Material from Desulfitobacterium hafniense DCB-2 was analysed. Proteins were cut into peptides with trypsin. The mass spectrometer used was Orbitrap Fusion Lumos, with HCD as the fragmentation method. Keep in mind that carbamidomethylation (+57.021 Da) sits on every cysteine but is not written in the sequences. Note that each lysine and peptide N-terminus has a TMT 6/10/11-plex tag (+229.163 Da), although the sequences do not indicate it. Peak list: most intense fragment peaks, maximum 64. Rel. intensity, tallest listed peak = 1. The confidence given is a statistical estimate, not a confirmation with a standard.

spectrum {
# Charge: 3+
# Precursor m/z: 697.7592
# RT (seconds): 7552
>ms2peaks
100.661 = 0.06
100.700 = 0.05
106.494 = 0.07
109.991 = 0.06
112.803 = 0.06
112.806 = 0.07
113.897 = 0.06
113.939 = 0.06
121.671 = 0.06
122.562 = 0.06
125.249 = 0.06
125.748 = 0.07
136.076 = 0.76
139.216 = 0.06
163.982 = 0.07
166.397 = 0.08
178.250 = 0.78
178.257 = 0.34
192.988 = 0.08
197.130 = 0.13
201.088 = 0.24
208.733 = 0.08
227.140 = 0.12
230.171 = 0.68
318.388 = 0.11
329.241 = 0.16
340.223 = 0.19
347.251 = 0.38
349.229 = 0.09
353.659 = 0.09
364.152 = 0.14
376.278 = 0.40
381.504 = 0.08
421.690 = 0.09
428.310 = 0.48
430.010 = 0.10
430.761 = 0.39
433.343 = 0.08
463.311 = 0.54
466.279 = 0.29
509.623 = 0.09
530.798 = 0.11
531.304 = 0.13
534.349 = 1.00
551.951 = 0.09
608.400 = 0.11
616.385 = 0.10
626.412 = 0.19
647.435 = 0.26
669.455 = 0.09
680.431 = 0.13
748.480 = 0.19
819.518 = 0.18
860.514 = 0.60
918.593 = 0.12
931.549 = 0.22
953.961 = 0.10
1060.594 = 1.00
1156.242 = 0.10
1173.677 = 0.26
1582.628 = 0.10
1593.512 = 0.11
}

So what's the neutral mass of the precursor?
2090.256 Da, calculated as (m/z − 1.00728) × 3.

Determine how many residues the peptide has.
Its length is 16 residues.

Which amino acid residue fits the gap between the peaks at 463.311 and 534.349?
Taking the difference yields 71.038, in agreement with alanine (A), residue mass 71.037.

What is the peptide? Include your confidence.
{"VVPTAYAEIVATIASK": 0.99}

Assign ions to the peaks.
1060.594,b8
534.349,y3
136.076,Imm-Y
230.171,intact tag
860.514,b6
463.311,y2
428.310,b2
376.278,y1
647.435,y4
1173.677,b9
201.088,internal-AE
931.549,b7
626.412,b4
748.480,y5
819.518,y6
329.241,b1
364.152,internal-YAE
197.130,internal-VP
918.593,y7
608.400,b4-H2O
616.385,y10++

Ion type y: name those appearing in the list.
y1, y2, y3, y4, y5, y6, y7 and y10.

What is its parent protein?
Acetaldehyde dehydrogenase (Dhaf_1244, B8G186), residues 143 to 158.